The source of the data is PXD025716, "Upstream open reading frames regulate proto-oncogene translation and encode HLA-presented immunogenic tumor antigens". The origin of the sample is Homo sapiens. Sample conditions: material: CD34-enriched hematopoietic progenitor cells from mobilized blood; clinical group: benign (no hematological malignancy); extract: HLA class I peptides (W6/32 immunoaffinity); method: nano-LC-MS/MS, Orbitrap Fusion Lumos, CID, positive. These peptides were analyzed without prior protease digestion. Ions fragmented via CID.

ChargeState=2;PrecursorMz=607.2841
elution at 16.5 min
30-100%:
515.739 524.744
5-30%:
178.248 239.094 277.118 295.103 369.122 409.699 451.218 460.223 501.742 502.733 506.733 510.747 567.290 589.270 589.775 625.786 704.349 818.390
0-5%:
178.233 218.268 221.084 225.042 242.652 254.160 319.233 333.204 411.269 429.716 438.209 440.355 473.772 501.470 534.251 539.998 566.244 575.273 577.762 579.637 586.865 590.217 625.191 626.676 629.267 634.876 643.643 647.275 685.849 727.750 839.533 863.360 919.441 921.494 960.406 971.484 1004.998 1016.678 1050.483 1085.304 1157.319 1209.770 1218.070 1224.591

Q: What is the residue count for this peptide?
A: It has 10 residues.

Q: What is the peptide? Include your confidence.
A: RPPSEHNTEF [secure, 99%]

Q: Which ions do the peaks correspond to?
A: 254.160 (b2), 277.118 (y2-H2O), 333.204 (b3-H2O), 409.699 (b7++), 451.218 (b8-H2O++), 460.223 (b8++), 515.739 (b9-H2O++), 524.744 (b9++), 567.290 (b5), 629.267 (y5-H2O), 647.275 (y5), 704.349 (b6), 818.390 (b7), 863.360 (y7), 919.441 (b8), 960.406 (y8)